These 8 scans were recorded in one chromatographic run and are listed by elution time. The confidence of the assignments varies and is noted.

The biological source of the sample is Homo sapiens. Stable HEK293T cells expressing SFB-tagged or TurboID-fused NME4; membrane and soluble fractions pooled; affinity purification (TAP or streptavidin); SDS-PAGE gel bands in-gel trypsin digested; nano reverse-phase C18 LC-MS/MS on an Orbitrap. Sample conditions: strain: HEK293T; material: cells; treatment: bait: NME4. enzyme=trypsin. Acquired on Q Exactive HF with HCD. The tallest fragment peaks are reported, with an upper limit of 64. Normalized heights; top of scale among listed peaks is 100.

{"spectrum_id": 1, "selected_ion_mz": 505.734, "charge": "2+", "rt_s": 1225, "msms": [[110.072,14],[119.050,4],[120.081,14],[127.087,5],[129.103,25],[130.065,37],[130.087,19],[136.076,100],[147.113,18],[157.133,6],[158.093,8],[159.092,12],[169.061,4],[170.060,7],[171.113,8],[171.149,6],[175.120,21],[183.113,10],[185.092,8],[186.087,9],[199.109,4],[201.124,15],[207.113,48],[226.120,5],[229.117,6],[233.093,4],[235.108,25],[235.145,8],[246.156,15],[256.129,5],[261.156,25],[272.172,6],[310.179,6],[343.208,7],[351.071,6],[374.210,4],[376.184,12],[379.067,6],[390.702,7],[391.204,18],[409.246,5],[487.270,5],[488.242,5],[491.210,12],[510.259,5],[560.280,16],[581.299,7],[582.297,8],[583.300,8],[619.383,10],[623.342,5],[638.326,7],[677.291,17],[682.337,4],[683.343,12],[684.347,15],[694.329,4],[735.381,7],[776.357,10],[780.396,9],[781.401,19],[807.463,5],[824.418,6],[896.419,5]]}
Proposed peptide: AYVWDN[Deamidated]NK - 0.95; or AYVWDNN[Deamidated]K - 0.05
Same sequence; the site is what is uncertain.
Modified residues: deamidation on N6 | Chemical formula: C46H63N11O15 | Measured neutral mass: 1009.453 Da
Peak assignments, taking the likeliest candidate: 147.113 y1+ +K | 261.156 y2+ +N | 376.184 y3+ +N[Deamidated] | 491.210 y4+ +D | 677.291 y5+ +W | 776.357 y6+ +V | 235.108 b2+ +AY | 129.103 y1-H2O+ | 130.087 y1-NH3+ | 207.113 a2+ | 136.076 imm Y | 159.092 imm W

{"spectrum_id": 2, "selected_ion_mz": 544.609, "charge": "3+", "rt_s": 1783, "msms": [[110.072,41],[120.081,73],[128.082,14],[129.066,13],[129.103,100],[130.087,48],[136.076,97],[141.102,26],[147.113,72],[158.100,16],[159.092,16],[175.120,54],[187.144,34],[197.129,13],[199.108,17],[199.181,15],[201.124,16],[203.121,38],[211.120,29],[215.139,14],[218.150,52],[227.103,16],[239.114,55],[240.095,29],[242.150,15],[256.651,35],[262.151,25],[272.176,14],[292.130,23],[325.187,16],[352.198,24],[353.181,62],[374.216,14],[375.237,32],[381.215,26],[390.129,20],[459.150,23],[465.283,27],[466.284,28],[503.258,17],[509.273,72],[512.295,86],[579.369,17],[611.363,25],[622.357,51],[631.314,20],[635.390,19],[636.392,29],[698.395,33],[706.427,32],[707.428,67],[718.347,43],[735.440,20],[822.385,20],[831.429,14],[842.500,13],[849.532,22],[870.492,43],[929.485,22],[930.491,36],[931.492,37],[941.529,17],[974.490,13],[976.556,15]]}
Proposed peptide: AQIEEAGFSSVSHIR via the M+1 peak - 0.25; or AQ[Deamidated]IEEAGFSSVSHIR - 0.20
The extra dalton could be deamidation or an isotope peak.
Measured neutral mass: 1630.805 Da (M+1 peak)
Peak assignments, taking the likeliest candidate: 175.120 y1+ +R | 512.295 y4+ +SHI | 256.651 y4++ | 611.363 y5+ +V | 698.395 y6+ +S | 110.072 imm H | 120.081 imm F

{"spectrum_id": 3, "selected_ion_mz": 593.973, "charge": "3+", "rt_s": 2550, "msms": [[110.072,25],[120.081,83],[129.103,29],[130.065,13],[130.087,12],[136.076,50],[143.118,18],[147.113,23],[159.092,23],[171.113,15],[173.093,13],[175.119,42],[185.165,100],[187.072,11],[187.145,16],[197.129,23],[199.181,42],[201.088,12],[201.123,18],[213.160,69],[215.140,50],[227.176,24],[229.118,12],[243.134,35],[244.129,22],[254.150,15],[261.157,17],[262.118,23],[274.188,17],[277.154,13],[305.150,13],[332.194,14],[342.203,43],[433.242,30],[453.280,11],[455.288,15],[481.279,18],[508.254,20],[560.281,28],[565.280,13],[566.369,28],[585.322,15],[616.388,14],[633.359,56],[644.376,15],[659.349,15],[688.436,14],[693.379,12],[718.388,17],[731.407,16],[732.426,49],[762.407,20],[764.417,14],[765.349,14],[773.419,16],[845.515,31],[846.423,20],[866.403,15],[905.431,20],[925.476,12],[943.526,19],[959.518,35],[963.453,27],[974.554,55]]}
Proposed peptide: [Acetyl]-HGGTIPIVPTAEFQDR - 0.70
Measured neutral mass: 1778.897 Da
Peak assignments: 175.119 y1+ +R | 565.280 y4+ +FQD | 765.349 y6+ +AE | 866.403 y7+ +T | 963.453 y8+ +P | 693.379 y12++ | 508.254 b5+ | 718.388 b7+ +PI | 110.072 imm H | 120.081 imm F

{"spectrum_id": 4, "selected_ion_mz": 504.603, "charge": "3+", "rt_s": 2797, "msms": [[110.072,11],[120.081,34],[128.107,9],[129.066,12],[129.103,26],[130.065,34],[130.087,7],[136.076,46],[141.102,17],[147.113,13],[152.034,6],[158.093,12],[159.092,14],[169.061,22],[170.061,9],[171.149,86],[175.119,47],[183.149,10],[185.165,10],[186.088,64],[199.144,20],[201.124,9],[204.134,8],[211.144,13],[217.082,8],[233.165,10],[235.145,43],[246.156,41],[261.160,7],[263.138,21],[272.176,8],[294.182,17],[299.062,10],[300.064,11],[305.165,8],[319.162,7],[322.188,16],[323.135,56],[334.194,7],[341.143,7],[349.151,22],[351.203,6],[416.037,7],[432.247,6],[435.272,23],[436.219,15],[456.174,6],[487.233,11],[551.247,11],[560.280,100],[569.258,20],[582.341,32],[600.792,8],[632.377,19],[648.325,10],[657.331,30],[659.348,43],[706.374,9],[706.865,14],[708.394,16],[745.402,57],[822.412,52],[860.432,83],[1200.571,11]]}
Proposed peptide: VVLD[Dehydrated]DKDYFLFR - 0.45; or VVLDD[Dehydrated]KDYFLFR - 0.45
Same sequence; the site is what is uncertain.
Measured neutral mass: 1510.787 Da
Peak assignments, taking the likeliest candidate: 175.119 y1+ +R | 322.188 y2+ +F | 435.272 y3+ +L | 582.341 y4+ +F | 745.402 y5+ +Y | 860.432 y6+ +D | 1200.571 y9+ +D[Dehydrated]DK | 600.792 y9++ | 657.331 y10++ +L | 706.865 y11++ +V | 199.144 b2+ +VV | 158.093 y1-NH3+ | 305.165 y2-NH3+ | 648.325 y10-H2O++ | 171.149 a2+ | 456.174 int. D[Dehydrated]DKD | 120.081 imm F | 136.076 imm Y

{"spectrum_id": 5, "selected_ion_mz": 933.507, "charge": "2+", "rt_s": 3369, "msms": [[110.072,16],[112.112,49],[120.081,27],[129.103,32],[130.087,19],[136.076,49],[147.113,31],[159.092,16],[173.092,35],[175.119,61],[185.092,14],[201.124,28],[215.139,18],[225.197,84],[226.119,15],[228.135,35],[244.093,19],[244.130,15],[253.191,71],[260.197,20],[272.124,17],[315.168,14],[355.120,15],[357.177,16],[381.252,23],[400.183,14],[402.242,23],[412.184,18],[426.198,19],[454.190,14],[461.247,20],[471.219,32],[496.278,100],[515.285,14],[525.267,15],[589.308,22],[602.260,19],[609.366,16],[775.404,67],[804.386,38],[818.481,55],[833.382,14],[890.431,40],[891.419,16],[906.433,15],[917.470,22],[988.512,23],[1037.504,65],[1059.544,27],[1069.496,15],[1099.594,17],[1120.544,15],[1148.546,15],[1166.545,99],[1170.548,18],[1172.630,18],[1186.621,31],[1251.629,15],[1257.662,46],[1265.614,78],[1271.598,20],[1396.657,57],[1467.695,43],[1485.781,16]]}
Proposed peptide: [Delta:H(2)C(2)]-ILQDIASGSHPFSQVLK - 0.90
Modified residues: an acetaldehyde adduct on the N-terminus | Measured neutral mass: 1864.999 Da
Peak assignments: 147.113 y1+ +K | 260.197 y2+ +L | 818.481 y7+ | 1099.594 y10+ +GSH | 1186.621 y11+ +S | 1257.662 y12+ +A | 1485.781 y14+ +DI | 253.191 b2+ +[Delta:H(2)C(2)]-IL | 381.252 b3+ +Q | 496.278 b4+ +D | 609.366 b5+ +I | 129.103 y1-H2O+ | 130.087 y1-NH3+ | 112.112 a1+ | 225.197 a2+ | 315.168 int. SQV | 357.177 int. LQD | 110.072 imm H | 120.081 imm F

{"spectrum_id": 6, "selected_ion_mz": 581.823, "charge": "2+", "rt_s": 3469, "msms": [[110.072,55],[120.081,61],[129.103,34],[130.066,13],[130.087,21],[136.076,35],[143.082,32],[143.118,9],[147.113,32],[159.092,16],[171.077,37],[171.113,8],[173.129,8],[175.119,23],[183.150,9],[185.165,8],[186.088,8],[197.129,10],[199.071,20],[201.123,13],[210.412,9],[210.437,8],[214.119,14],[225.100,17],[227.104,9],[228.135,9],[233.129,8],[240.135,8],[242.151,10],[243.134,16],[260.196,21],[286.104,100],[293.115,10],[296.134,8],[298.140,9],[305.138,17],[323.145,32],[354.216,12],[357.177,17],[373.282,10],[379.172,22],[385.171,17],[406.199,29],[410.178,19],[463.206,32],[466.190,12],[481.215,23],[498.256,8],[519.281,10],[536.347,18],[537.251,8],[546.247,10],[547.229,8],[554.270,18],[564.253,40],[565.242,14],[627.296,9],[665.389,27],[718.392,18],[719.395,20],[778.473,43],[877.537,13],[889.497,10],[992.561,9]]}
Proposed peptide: [Delta:H(2)C(2)]-SGDVIEYLLK - 0.80
Measured neutral mass: 1161.631 Da
Peak assignments: 147.113 y1+ +K | 260.196 y2+ +L | 373.282 y3+ +L | 536.347 y4+ +Y | 665.389 y5+ +E | 778.473 y6+ +I | 877.537 y7+ +V | 992.561 y8+ +D | 171.077 b2+ +[Delta:H(2)C(2)]-SG | 286.104 b3+ +D | 385.171 b4+ +V | 498.256 b5+ +I | 627.296 b6+ +E | 129.103 y1-H2O+ | 130.087 y1-NH3+ | 143.082 a2+ | 357.177 a4+ | 406.199 int. IEY | 519.281 int. IEYL | 136.076 imm Y

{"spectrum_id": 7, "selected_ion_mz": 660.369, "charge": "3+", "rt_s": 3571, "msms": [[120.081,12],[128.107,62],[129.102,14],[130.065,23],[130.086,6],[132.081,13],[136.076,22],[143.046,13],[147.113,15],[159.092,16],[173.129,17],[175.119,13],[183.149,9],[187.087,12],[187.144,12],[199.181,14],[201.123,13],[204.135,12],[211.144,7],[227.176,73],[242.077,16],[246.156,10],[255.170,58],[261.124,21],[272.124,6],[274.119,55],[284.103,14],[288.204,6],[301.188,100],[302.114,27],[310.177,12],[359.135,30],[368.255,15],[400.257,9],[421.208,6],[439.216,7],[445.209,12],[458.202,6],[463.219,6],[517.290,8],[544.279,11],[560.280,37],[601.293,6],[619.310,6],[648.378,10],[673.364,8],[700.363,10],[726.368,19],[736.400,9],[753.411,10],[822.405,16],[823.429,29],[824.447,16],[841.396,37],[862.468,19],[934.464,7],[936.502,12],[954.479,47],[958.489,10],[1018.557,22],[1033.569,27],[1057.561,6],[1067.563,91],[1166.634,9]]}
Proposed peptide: LLTGSLEPVKENMKVYR via the M+2 peak - 0.45; or PRPSVEPARVSKEATAPGK via the M+2 peak - 0.25
The fragments do not clearly separate these candidates.
Measured neutral mass: 1978.085 Da (M+2 peak)
Peak assignments, taking the likeliest candidate: 175.119 y1+ +R | 1067.563 y8+ | 1166.634 y9+ +V | 753.411 y12++ +LEP | 227.176 b2+ +LL | 199.181 a2+ | 136.076 imm Y

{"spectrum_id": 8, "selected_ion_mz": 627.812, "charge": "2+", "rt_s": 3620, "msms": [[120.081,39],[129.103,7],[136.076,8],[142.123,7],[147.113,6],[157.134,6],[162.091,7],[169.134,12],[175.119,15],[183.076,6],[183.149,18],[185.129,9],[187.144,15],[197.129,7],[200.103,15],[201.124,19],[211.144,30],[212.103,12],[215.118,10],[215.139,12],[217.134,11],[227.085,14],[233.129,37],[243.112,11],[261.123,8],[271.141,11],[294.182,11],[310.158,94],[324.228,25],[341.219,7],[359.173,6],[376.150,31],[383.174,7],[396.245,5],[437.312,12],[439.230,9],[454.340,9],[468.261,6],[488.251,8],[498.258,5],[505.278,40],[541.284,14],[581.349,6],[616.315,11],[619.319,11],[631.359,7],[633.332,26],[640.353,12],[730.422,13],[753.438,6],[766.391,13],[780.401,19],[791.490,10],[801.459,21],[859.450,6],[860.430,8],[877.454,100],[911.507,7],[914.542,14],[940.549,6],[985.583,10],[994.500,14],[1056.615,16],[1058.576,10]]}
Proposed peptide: [Acetyl]-AFDLFNPNFK - 0.80
Measured neutral mass: 1253.609 Da
Peak assignments: 147.113 y1+ +K | 294.182 y2+ +F | 505.278 y4+ +PN | 619.319 y5+ +N | 766.391 y6+ +F | 994.500 y8+ +DL | 261.123 b2+ +[Acetyl]-AF | 376.150 b3+ +D | 129.103 y1-H2O+ | 488.251 y4-NH3+ | 243.112 b2-H2O+ | 233.129 a2+ | 359.173 int. FNP | 120.081 imm F